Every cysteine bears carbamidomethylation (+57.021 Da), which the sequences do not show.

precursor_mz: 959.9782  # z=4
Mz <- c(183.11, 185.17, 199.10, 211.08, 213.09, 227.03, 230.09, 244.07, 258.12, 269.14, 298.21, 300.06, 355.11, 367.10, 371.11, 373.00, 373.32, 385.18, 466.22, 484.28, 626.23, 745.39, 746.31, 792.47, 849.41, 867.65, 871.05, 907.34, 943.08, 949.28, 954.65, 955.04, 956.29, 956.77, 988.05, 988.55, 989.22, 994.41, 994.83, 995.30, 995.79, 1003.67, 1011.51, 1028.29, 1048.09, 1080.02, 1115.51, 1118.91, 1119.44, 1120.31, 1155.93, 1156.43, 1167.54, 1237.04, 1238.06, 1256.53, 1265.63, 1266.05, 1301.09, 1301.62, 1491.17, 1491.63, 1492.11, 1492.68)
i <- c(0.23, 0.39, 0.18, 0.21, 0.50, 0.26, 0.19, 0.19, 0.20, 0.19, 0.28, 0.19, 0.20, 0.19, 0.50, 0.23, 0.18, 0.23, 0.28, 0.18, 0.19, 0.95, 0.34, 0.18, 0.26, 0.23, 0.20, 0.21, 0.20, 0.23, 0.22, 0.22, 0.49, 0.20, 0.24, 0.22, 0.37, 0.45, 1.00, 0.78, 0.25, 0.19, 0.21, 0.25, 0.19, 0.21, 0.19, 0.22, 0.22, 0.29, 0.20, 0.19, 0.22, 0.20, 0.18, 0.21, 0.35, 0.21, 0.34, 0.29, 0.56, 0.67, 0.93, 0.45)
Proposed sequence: VICPISSVPGNLAGPTQLRGSHTMLCTEDPCSRLI
ID confidence: 0.90
Other contenders: -
Mods: only the fixed ones
Share of listed intensity explained: 30%
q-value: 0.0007
Protein's organism: Homo sapiens
Neutral mass: 3835.884 Da
Order taken from the database: V1-I2, P4-V8, P9-L12, A13-G14, T16-T27, E28-D29, P30-I35
Explained peaks: 185.17 (a2), 213.09 (b2), 227.03 (y2-H2O), 355.11 (b3-H2O), 373.00 (b3), 745.39 (y6), 746.31 (y6 iso1), 792.47 (y20+++), 867.65 (y23+++), 989.22 (y8), 994.83 (y27+++), 1237.04 (y21++), 1301.09 (y23++), 1491.63 (y27++)

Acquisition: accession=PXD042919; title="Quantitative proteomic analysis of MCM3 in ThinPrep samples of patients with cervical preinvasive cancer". Source organism: Homo sapiens. The sample: material: cervical cytology cells (ThinPrep liquid-based sample); method: Orbitrap Fusion Lumos, DDA. Peptides were produced with trypsin as the protease. Expect fragment mass errors of up to 0.5 m/z.